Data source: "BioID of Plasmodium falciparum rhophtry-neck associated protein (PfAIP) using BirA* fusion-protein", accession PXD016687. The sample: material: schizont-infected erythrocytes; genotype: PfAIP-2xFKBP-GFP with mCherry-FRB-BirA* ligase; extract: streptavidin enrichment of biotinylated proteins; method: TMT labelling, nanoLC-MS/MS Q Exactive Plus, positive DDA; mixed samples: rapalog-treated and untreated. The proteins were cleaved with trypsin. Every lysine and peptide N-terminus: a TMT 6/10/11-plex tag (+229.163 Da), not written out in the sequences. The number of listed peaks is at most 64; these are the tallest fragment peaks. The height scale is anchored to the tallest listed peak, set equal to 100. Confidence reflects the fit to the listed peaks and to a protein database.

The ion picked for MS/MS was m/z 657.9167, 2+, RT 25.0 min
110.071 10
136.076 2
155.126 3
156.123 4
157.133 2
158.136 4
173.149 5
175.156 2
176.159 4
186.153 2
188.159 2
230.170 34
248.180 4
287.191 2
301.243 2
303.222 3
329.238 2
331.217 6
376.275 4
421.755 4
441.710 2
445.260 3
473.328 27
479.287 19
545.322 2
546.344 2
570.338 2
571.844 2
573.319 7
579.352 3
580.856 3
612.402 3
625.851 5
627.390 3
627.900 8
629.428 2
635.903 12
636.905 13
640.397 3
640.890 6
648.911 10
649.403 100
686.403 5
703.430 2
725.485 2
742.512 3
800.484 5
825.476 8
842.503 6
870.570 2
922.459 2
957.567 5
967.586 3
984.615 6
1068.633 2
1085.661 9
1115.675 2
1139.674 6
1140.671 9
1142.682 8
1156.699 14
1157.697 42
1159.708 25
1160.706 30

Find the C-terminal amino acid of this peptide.
K (lysine).

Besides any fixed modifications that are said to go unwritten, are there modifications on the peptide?
The answer is no.

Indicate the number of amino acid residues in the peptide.
Residue count: 7.

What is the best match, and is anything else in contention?
TNQLRPK (high, 99%)

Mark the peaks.
230.170 = cleaved tag, 303.222 = a1, 331.217 = b1, 376.275 = y1, 421.755 = b5^2, 445.260 = b2, 473.328 = y2, 545.322 = a3, 573.319 = b3, 612.402 = y3-NH3, 629.428 = y3, 648.911 = precursor-H2O^2, 649.403 = precursor-NH3^2, 686.403 = b4, 725.485 = y4-NH3, 742.512 = y4, 825.476 = b5-NH3, 842.503 = b5, 870.570 = y5, 967.586 = y6-NH3, 984.615 = y6

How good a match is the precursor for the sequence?
Referenced to the computed m/z of 657.9165, the error is +0.3 ppm.

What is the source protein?
Ubiquitin-60S ribosomal protein L40 (PF3D7_1365900, Q8ID50), residues 118 to 124.

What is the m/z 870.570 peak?
The peak at m/z 870.570 comes from y5, that is, the last 5 residues (QLRPK), charge 1+.